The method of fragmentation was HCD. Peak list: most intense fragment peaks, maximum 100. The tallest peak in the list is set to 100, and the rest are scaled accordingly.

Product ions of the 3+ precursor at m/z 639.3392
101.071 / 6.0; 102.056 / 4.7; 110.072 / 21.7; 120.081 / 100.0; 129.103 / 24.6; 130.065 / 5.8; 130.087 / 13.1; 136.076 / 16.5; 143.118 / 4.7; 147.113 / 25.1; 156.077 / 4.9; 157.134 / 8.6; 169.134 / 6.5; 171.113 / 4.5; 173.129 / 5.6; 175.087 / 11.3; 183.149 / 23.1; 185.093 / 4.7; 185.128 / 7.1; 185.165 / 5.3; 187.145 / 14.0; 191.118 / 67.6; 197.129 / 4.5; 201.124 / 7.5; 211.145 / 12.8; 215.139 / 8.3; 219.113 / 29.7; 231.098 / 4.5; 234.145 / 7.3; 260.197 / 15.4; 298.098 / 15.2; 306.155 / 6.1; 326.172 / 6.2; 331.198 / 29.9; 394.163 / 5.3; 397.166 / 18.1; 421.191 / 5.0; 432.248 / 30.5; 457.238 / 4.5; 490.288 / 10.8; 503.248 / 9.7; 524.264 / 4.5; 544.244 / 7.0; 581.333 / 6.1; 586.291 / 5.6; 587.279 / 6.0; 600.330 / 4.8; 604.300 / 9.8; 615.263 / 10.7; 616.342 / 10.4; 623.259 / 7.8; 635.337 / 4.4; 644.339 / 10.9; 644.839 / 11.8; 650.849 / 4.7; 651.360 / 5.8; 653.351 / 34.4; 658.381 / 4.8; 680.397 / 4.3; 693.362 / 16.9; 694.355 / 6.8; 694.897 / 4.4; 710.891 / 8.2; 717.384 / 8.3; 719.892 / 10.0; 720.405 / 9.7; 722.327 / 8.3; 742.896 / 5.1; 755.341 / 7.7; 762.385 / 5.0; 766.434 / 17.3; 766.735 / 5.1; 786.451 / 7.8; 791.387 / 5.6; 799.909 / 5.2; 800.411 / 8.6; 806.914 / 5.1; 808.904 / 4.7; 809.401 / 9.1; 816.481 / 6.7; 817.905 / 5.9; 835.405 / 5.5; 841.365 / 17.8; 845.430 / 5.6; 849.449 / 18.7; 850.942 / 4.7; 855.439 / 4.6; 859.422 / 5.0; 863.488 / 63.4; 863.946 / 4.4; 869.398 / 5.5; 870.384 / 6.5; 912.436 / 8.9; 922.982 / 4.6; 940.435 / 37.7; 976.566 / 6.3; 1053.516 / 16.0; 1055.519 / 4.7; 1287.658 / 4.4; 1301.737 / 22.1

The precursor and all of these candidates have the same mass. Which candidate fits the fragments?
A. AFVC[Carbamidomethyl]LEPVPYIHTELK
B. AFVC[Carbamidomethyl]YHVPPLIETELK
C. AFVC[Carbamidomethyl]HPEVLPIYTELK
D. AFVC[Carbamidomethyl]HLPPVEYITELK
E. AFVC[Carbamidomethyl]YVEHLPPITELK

C - AFVC[Carbamidomethyl]HPEVLPIYTELK.

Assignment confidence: 99%
Peaks accounted for: 102.056 [immonium E], 110.072 [immonium H], 120.081 [immonium F], 129.103 [y1-H2O], 130.087 [y1-NH3], 136.076 [immonium Y], 147.113 [y1], 183.149 [internal LP-CO], 191.118 [a2], 211.145 [internal LP], 219.113 [b2], 231.098 [internal TE], 260.197 [y2], 298.098 [internal C[Carbamidomethyl]H], 326.172 [internal PEV], 394.163 [internal YTE], 397.166 [internal VC[Carbamidomethyl]H], 421.191 [b7++], 432.248 [y7++], 490.288 [y4], 587.279 [a5], 604.300 [internal PIYTE], 615.263 [b5], 635.337 [y5-H2O], 653.351 [y5], 710.891 [y12-H2O++], 717.384 [internal PIYTEL], 719.892 [y12++], 766.434 [y6], 799.909 [y13++], 800.411 [y13++ iso1], 841.365 [b7], 849.449 [y14++], 863.488 [y7], 912.436 [a8], 922.982 [y15++], 940.435 [b8], 976.566 [y8], 1053.516 [b9], 1301.737 [y11]